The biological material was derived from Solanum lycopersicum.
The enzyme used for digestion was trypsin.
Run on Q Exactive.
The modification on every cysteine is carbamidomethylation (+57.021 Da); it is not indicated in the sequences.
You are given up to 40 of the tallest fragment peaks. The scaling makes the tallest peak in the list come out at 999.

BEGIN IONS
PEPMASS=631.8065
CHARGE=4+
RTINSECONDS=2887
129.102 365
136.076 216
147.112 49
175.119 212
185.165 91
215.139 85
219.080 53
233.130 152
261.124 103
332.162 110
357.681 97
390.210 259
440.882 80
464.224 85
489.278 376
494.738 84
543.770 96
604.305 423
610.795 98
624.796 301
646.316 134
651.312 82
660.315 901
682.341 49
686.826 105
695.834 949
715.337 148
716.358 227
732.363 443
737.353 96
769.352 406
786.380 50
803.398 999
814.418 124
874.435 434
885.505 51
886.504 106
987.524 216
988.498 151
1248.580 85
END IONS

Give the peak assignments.
175.12 → y1
390.21 → y3
489.28 → y4
604.31 → y5
732.36 → y6
803.40 → y7
874.44 → y8
987.52 → y9
494.74 → b9^2
1248.58 → b11
624.80 → b11^2
660.32 → b12^2
695.83 → b13^2
464.22 → b13^3
769.35 → b14^2
715.34 → y6-NH3
357.68 → y6-H2O^2
786.38 → y7-NH3
651.31 → b12-H2O^2
686.83 → b13-H2O^2
219.08 → int(AM(+15.99))
233.13 → int(PY-CO)
261.12 → int(PY)
332.16 → int(PYA)
136.08 → immonium Y

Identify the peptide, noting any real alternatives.
VKADRDESSPYAAM(+15.99)LAAQDVSQR
ID confidence: 98%